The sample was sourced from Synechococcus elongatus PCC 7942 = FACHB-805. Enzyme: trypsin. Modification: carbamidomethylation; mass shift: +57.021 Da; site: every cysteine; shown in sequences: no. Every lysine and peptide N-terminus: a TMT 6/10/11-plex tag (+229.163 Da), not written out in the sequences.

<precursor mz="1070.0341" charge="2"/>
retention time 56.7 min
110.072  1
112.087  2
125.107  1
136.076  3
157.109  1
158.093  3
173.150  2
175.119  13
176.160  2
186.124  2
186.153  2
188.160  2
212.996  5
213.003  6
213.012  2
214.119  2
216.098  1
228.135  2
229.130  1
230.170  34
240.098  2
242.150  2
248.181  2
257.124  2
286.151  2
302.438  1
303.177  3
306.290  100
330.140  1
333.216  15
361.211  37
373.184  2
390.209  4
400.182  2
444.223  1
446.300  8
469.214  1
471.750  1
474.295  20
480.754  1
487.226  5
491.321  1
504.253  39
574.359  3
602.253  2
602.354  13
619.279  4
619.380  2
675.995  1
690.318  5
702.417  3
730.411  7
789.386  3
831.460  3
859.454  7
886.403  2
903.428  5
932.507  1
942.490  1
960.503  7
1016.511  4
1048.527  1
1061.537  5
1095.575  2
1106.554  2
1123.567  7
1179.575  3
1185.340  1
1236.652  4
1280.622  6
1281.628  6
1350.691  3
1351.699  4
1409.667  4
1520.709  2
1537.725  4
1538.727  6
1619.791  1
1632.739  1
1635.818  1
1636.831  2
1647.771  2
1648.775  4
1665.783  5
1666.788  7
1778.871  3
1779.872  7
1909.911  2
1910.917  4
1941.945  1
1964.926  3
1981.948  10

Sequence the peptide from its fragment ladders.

The 2+ precursor at m/z 1070.0341 corresponds to a neutral mass of 2138.054 Da.

y-ion series, C-terminus onward, starting at 19.018 (water plus a proton):
y1 175.119: +156.101 = R
y 303.177: +128.058 = a gap consistent with Q, or A + G
y 390.209: +87.032 = S
y 504.253: +114.044 = N
y 619.279: +115.026 = D
y 690.318: +71.039 = A
y 789.386: +99.068 = V
y 903.428: +114.042 = N
y 1016.511: +113.083 = L/I
y 1179.575: +163.064 = Y
y 1280.622: +101.047 = T
y 1409.667: +129.045 = E
y 1537.725: +128.058 = Q
y 1665.783: +128.058 = Q
y 1778.871: +113.088 = L/I
Intact peptide (MH+) less the final y ion: 360.19 = M with the terminal +229.16

b series read N-terminus first; origin at a proton (1.007):
b1 361.211: +360.204 = M with the terminal +229.16
b2 474.295: +113.084 = L/I
b3 602.354: +128.059 = Q
b4 730.411: +128.057 = Q
b5 859.454: +129.043 = E
b6 960.503: +101.049 = T
b7 1123.567: +163.064 = Y
b8 1236.652: +113.085 = L/I
b9 1350.691: +114.039 = N
b 1635.818: +285.127 = a gap consistent with E + R

Reading, N- to C-terminus: MLQQETYLNVADNS(128.058 Da)R (unresolved stretches are given as masses). L is written for L/I.

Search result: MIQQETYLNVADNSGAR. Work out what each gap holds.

GA weighs 128.059, for the gap of 128.058.
Calculated mass 2138.063 Da; observed 2138.054 Da.

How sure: very high
What each peak is: y1 175.119 | y3 303.177 | y4 390.209 | y5 504.253 | y6 619.279 | y7 690.318 | y8 789.386 | y9 903.428 | y10 1016.511 | y11 1179.575 | y12 1280.622 | y13 1409.667 | y14 1537.725 | y15 1665.783 | y16 1778.871 | b1 361.211 | b2 474.295 | b3 602.354 | b4 730.411 | b5 859.454 | b6 960.503 | b7 1123.567 | b8 1236.652 | b9 1350.691 | b12 1635.818 | y1-H2O 157.109 | y1-NH3 158.093 | y2-NH3 229.130 | y3-NH3 286.151 | y4-NH3 373.184 | y5-NH3 487.226 | y6-NH3 602.253 | y9-NH3 886.403 | y14-NH3 1520.709 | y15-H2O 1647.771 | b6-H2O 942.490 | a1 333.216 | a2 446.300 | a3 574.359 | a4 702.417 | a5 831.460 | a6 932.507 | a7 1095.575 | internal NV-CO 186.124 | internal NV 214.119 | internal SGA 216.098 | internal LN 228.135 | internal IQ 242.150 | internal QQ 257.124 | internal NSGA 330.140 | internal NVAD 400.182 | imm R-NH3 112.087 | imm Y 136.076 | cleaved tag 230.170 | y12 iso1 1281.628 | b9 iso1 1351.699 | y14 iso1 1538.727 | b12 iso1 1636.831 | y15 iso1 1666.788